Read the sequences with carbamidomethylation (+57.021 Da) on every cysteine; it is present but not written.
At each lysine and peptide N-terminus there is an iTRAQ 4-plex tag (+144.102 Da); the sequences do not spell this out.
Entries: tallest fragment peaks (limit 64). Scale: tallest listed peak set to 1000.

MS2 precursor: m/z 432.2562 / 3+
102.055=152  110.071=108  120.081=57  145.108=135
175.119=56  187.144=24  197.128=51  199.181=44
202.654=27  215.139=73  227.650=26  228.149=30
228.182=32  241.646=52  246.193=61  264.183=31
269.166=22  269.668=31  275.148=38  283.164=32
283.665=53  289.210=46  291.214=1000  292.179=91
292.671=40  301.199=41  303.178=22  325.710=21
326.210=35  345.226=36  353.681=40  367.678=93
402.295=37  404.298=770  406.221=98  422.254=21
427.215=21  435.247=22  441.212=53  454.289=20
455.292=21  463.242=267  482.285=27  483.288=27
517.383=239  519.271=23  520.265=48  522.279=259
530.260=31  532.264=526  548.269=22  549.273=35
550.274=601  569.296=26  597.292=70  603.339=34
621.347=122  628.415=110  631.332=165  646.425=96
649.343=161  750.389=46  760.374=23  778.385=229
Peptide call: FGGGSVELLK
Confidence: 0.99
Modified residues: only the fixed ones
Calculated monoisotopic mass: 1293.7536 Da
Precursor mass error: -5.3 ppm
Explained intensity: 76%
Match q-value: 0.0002
Protein match: Trifunctional enzyme subunit alpha, mitochondrial (Hadha, Q8BMS1)
Position in protein: 611-620
Order taken from the database: none
Peak identities: 102.06 -> immonium E, 120.08 -> immonium F, 145.11 -> intact tag, 202.65 -> y2++, 264.18 -> a1+, 291.21 -> y1+, 292.18 -> b1+, 404.30 -> y2+, 406.22 -> b3+, 435.25 -> a4+, 463.24 -> b4+, 517.38 -> y3+, 522.28 -> a5+, 532.26 -> b5-H2O+, 550.27 -> b5+, 621.35 -> a6+, 628.42 -> y4-H2O+, 631.33 -> b6-H2O+, 646.43 -> y4+, 649.34 -> b6+, 750.39 -> a7+, 760.37 -> b7-H2O+, 778.39 -> b7+

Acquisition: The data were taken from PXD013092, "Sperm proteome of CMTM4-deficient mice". The biological source of the sample is Mus musculus. Proteolysis was carried out with trypsin. Data were collected on Q Exactive.